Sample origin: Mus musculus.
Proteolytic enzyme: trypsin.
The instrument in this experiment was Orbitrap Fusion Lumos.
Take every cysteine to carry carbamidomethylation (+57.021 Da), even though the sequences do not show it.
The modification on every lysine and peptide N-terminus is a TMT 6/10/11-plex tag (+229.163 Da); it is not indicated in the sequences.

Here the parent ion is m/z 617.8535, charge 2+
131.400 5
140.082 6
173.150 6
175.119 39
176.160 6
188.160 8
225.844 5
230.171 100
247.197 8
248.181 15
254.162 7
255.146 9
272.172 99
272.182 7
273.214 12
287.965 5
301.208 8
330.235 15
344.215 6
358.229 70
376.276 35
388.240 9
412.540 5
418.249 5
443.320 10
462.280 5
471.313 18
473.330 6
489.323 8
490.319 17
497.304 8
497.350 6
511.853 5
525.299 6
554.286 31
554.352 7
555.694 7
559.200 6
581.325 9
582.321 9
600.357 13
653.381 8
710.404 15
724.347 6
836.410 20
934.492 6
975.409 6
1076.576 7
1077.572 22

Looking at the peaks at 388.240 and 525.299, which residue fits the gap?
Gap: 137.059 | Match: histidine (H) | Residue mass: 137.059

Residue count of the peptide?
8 residues.

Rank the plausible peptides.
  ASHGYGGK | secure

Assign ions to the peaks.
376.276 = y1, 490.319 = y3, 653.381 = y4, 710.404 = y5, 934.492 = y7, 301.208 = b1, 388.240 = b2, 525.299 = b3, 582.321 = b4, 273.214 = a1, 497.304 = a3, 230.171 = whole tag

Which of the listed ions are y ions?
y1, y3, y4, y5 and y7.

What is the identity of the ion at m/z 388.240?
The signal at m/z 388.240 corresponds to b2, namely the first 2 residues (AS), charge 1+.